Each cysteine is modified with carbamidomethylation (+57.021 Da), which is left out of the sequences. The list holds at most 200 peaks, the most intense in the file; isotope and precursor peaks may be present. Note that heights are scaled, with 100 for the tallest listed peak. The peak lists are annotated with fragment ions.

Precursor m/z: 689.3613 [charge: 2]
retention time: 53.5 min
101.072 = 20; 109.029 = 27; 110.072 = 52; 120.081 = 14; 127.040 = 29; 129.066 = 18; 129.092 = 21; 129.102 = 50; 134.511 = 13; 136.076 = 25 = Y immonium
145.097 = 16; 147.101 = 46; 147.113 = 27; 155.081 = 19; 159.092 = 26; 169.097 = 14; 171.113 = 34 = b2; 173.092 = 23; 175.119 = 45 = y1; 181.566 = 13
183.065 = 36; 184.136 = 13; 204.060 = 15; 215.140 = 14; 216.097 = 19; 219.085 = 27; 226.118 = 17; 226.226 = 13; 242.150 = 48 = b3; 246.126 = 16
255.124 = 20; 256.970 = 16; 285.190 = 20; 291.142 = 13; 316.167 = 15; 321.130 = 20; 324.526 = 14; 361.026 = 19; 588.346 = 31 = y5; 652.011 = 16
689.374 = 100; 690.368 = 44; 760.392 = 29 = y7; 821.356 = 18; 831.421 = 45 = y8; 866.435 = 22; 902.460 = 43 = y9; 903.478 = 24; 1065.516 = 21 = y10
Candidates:
#1 LGAAYAAGDTVNVR [0.99]
PTMs: none; Intensity explained: 25%; Bond coverage: 8 of 13; Precursor neutral mass: 1376.708 Da; Termini: one end was not made by the enzyme

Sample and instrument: The sample material stems from Chlamydomonas reinhardtii. Protein cleavage by trypsin. Spectra were acquired by HCD fragmentation; the instrument was Q Exactive HF.